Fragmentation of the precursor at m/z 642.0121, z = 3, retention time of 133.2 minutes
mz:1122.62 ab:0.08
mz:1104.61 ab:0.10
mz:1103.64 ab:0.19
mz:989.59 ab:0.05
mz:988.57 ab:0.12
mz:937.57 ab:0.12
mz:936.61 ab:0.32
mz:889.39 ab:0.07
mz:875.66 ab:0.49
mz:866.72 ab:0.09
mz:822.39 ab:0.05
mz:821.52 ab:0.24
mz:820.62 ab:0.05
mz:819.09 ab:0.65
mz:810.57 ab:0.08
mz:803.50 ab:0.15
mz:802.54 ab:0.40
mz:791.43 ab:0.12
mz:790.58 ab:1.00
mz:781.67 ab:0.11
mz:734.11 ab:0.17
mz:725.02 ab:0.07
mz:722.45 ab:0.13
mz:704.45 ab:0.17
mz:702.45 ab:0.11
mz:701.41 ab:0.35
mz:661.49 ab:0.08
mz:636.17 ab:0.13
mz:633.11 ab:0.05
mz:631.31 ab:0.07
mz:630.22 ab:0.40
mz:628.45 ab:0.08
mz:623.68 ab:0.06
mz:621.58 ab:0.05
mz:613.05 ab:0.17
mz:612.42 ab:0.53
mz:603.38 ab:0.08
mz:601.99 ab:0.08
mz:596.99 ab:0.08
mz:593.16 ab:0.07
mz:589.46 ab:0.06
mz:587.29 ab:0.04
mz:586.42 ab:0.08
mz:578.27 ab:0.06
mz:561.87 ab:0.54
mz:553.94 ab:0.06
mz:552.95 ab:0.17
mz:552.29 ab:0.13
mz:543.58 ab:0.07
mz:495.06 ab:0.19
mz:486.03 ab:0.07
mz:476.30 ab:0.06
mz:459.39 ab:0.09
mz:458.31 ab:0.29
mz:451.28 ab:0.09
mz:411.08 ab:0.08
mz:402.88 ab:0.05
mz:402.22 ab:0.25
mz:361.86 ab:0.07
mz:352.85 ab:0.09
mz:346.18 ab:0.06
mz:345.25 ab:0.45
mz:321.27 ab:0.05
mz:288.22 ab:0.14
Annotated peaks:
790.58,b12²⁺
819.09,b13²⁺
561.87,b8²⁺
612.42,b9²⁺
875.66,b14²⁺
345.25,y3
802.54,y7
701.41,y6
936.61,b7
458.31,y4
821.52,b6
495.06,y8²⁺
1103.64,y9
734.11,b11²⁺
704.45,b5-H2O
288.22,y2
552.29,y9²⁺
722.45,b5
636.17,precursor-H2O³⁺
937.57,b7+i
988.57,y8
781.67,b12-H2O²⁺
702.45,y6+i
1104.61,y9+i
866.72,b14-H2O²⁺
459.39,y4+i
603.38,b9-H2O²⁺
586.42,y5
601.99,y10²⁺
1122.62,b8
725.02,b11-H2O²⁺
578.27,b3
822.39,b6+i
989.59,y8+i
Possible sequences:
#1 [TMTpro]-TTAGSVDWTDQLGLR: 99%
Mods: a TMTpro tag on the N-terminus
Chemical formula: C77[13C]7H135N21[15N]2O28
Calculated mass: 1923.0022 Da
Error: +6.3 ppm
Matched intensity: 73%
Neutral mass: 1923.014 Da
Order not fixed by the main ion series: T1-A3, G4-S5

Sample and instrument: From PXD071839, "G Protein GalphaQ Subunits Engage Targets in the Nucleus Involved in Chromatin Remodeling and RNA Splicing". Sample species: Homo sapiens. Sample details: strain: HEK293A; material: cells; extract: streptavidin pulldown of biotinylated proteins; multiplexed conditions: Galphaq(Q209L)-TurboID, Galphaq(wild type)-TurboID, TurboID-CaaX control. The sample was digested using trypsin. Fragmentation by CID; spectra measured on Orbitrap Fusion. Low-resolution MS/MS; allow 0.5 m/z on fragment masses.